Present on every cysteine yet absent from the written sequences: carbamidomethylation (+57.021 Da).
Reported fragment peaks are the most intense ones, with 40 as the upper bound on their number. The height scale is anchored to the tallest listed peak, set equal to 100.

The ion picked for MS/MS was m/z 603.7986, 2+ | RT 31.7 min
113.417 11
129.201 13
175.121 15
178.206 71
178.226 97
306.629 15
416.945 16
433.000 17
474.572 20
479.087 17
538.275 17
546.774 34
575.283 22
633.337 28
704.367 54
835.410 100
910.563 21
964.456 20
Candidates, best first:
- K(gg)EMASGVNTR | very strong
Precursor error: +0.3 ppm; Protein: V-type proton ATPase 116 kDa subunit a 1 (ATP6V0A1, Q93050); Organism: Homo sapiens; Neutral mass: 1205.583 Da; Residues the ladder does not order: S5-T9
What each peak is: y1 (175.121); y6 (633.337); y7 (704.367); y8 (835.410); y9 (964.456)

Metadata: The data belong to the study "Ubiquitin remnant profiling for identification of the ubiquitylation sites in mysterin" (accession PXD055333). Sampled organism(s): Homo sapiens. Conditions of this sample: strain: HEK293T; material: cells; genotype: mysterin RING finger and RZ finger mutant (H4014N/H4509A) overexpression; extract: K-ε-GG ubiquitin remnant peptide enrichment. The sample was digested using trypsin. Precursors were fragmented using HCD; instrument: Orbitrap Fusion Lumos.